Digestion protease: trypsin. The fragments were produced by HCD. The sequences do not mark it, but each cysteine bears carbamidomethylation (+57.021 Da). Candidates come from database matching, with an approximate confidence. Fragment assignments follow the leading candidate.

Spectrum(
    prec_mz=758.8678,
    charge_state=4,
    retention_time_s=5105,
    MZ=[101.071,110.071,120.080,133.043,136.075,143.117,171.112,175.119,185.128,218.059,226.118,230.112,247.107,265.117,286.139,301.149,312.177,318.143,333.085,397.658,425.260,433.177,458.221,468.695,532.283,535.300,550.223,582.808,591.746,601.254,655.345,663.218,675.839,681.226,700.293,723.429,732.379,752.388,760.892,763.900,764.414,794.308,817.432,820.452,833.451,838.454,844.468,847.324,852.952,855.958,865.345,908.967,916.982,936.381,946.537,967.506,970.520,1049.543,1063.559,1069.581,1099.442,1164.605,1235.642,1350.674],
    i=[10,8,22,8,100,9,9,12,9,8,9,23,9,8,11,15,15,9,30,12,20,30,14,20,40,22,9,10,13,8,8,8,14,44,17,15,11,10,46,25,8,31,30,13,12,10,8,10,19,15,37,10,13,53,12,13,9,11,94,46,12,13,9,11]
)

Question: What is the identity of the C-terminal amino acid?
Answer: R (arginine).

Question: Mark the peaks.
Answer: y1 175.119 | y2 312.177 | y3 425.260 | y6 723.429 | y7 838.454 | y9 1063.559 | y9++ 532.283 | y10 1164.605 | y10++ 582.808 | y11 1235.642 | y12 1350.674 | y12++ 675.839 | y13++ 732.379 | y14++ 760.892 | y15++ 817.432 | y16++ 852.952 | y17++ 916.982 | y18++ 967.506 | b2 218.059 | b3 333.085 | b7 681.226 | b8 794.308 | b9 865.345 | b10 936.381 | b11 1099.442 | y14-NH3++ 752.388 | b7-H2O 663.218 | a1 133.043 | internal LG-CO 143.117 | internal LG 171.112 | internal AL 185.128 | internal PQ 226.118 | internal TQ 230.112 | internal YT-H2O 247.107 | internal YT 265.117 | internal GLD 286.139 | internal TQA 301.149 | imm(Q) 101.071 | imm(H) 110.071 | imm(Y) 136.075

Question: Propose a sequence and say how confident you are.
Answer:
#1 CGDYGGALAAYTQALGLDATPQDQAVLHR, near certain, 99%